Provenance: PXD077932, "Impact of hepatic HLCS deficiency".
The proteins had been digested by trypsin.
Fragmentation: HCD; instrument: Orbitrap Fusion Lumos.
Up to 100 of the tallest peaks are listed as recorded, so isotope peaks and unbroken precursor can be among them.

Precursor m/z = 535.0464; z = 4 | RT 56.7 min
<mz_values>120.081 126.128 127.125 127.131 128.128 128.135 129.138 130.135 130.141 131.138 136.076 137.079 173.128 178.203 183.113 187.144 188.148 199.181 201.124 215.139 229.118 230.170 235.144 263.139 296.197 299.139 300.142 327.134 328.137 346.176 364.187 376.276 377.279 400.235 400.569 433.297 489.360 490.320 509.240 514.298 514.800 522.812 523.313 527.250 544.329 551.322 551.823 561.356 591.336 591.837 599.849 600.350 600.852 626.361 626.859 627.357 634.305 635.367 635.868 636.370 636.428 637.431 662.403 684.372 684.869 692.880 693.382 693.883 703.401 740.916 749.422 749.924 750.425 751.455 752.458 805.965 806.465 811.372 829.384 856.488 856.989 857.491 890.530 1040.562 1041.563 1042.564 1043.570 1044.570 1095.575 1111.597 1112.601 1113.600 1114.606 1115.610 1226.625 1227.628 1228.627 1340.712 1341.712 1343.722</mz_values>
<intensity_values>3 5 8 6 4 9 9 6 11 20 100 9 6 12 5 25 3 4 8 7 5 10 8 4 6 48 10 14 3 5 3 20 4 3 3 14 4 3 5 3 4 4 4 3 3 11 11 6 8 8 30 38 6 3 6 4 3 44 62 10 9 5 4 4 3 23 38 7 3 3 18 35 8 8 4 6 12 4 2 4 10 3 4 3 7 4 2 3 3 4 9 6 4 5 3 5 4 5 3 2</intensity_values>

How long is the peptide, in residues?
Peptide length = 16 residues.

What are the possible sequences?
YYVTIIDAPGHRDFIK[TMT6plex], 0.99

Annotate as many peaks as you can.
{"120.081": "imm F", "126.128": "reporter ion", "127.125": "reporter ion", "127.131": "reporter ion", "128.128": "reporter ion", "128.135": "reporter ion", "129.138": "reporter ion", "130.135": "reporter ion", "130.141": "reporter ion", "131.138": "reporter ion", "136.076": "imm Y", "137.079": "imm Y+i", "173.128": "int. VT-CO", "183.113": "int. VT-H2O", "187.144": "int. TI-CO", "188.148": "int. TI-CO+i", "201.124": "int. VT", "215.139": "int. TI", "229.118": "int. ID", "230.170": "whole tag", "235.144": "int. YV-CO", "263.139": "int. YV", "299.139": "a2", "300.142": "a2+i", "327.134": "b2", "328.137": "b2+i", "346.176": "int. YVT-H2O", "364.187": "int. YVT", "376.276": "y1", "377.279": "y1+i", "400.235": "y8³⁺", "400.569": "y8³⁺+i", "489.360": "y2", "509.240": "b4-H2O", "514.298": "y6-NH3²⁺", "514.800": "y6-NH3²⁺+i", "522.812": "y6²⁺", "523.313": "y6²⁺+i", "527.250": "b4", "551.322": "y7²⁺", "551.823": "y7²⁺+i", "591.336": "y8-NH3²⁺", "591.837": "y8-NH3²⁺+i", "599.849": "y8²⁺", "600.350": "y8²⁺+i", "600.852": "y8²⁺+2i", "626.361": "y9-H2O²⁺", "626.859": "y9-NH3²⁺", "627.357": "y9-NH3²⁺+i", "635.367": "y9²⁺", "635.868": "y9²⁺+i", "636.370": "y9²⁺+2i", "636.428": "y3", "637.431": "y3+i", "684.372": "y10-NH3²⁺", "684.869": "y10-NH3²⁺+i", "692.880": "y10²⁺", "693.382": "y10²⁺+i", "693.883": "y10²⁺+2i", "740.916": "y11-NH3²⁺", "749.422": "y11²⁺", "751.455": "y4", "752.458": "y4+i", "805.965": "y12²⁺", "856.488": "y13²⁺", "890.530": "y5-NH3"}

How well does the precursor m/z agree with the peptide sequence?
Theoretical m/z 535.0465; mass error -0.3 ppm.